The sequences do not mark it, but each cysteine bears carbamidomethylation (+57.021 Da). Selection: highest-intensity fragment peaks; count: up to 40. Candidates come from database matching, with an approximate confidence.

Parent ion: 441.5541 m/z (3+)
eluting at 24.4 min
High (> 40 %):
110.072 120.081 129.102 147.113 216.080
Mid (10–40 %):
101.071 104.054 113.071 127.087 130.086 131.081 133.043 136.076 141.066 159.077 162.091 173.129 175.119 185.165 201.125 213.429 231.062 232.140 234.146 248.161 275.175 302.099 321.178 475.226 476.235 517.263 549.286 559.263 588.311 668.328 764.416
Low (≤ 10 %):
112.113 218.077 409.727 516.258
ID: GTDDAVSKDLSSK, 99%
Modified residues: none
Elemental formula: C53H91N15O24
Precursor error: +3.3 ppm
Share of listed intensity explained: 34%
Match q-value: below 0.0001
From protein: DH domain-containing protein (DPMN_124233, A0A9D4JS03)
Residues: 259-271
Protein's organism: Dreissena polymorpha
Order not fixed by the main ion series: G1-T2, D3-V6, S7-K8, D9-L10
Assignments: y1 at 147.113, y2 at 234.146, y3 at 321.178, y5 at 549.286, y7 at 764.416, b2 at 159.077, y1-H2O at 129.102, y1-NH3 at 130.086, b2-H2O at 141.066, a2 at 131.081, internal DDA at 302.099

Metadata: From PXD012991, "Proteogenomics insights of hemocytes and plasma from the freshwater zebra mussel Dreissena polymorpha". Sample from Dreissena polymorpha. Proteolysis was carried out with trypsin. The experiment used Q Exactive as its mass spectrometer.